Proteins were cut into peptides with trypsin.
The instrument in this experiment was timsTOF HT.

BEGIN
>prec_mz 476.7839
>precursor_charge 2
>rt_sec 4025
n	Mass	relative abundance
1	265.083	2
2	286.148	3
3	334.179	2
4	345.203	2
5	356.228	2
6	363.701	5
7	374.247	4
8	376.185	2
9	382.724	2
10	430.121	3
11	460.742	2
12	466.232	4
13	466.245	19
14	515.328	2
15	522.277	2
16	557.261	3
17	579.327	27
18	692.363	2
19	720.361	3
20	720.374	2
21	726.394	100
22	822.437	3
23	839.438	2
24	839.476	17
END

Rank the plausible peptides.
  LLFIYQR (98%)

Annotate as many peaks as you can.
286.148 -> y2-NH3, 356.228 -> b3-H2O, 363.701 -> y5 2+, 374.247 -> b3, 466.245 -> y3, 579.327 -> y4, 726.394 -> y5, 822.437 -> y6-NH3, 839.476 -> y6

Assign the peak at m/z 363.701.
m/z 363.701 corresponds to y5 2+, i.e. the last 5 residues (FIYQR), charge 2+.

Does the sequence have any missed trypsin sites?
Count: 0.